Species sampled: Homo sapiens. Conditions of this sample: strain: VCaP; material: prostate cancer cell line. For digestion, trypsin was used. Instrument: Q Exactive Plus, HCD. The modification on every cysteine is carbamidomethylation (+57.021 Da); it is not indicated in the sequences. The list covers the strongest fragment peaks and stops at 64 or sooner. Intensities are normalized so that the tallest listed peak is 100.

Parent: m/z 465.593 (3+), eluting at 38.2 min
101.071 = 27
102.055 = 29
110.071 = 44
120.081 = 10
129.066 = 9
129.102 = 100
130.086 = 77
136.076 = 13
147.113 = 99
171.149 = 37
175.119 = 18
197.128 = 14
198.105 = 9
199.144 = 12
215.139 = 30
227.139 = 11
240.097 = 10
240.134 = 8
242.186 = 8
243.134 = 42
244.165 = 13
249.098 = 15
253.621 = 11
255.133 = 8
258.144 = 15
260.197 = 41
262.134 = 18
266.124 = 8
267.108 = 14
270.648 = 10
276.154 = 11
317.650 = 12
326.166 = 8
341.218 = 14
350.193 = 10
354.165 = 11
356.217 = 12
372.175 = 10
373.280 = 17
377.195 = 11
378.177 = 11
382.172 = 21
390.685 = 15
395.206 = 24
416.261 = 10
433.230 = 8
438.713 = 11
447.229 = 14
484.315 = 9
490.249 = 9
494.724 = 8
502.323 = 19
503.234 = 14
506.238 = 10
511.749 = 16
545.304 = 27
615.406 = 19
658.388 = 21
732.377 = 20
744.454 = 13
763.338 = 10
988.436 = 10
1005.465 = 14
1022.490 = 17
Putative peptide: KEHQQELEILK
Estimated confidence: 0.99
Mods: none; Molecular formula: C61H103N17O20; Monoisotopic mass: 1393.7565 Da; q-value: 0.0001; From protein: Golgin subfamily A member 4 (GOLGA4, Q13439); Position in protein: 1958-1968; Neutral mass: 1393.757 Da
Fragment annotation:
* 147.113 = y1
* 260.197 = y2
* 373.280 = y3
* 502.323 = y4
* 615.406 = y5
* 744.454 = y6
* 258.144 = b2
* 395.206 = b3
* 198.105 = b3++
* 262.134 = b4++
* 326.166 = b5++
* 390.685 = b6++
* 447.229 = b7++
* 1022.490 = b8
* 511.749 = b8++
* 129.102 = y1-H2O
* 130.086 = y1-NH3
* 242.186 = y2-H2O
* 484.315 = y4-H2O
* 240.134 = b2-H2O
* 377.195 = b3-H2O
* 378.177 = b3-NH3
* 506.238 = b4-NH3
* 253.621 = b4-NH3++
* 317.650 = b5-NH3++
* 763.338 = b6-NH3
* 382.172 = b6-NH3++
* 438.713 = b7-NH3++
* 1005.465 = b8-NH3
* 503.234 = b8-NH3++
* 215.139 = internal EL-CO
* 243.134 = internal EL
* 249.098 = internal EH-H2O
* 266.124 = internal HQ
* 267.108 = internal EH
* 354.165 = internal ELE-H2O
* 356.217 = internal LEI
* 372.175 = internal ELE
* 101.071 = Q immonium
* 102.055 = E immonium
* 110.071 = H immonium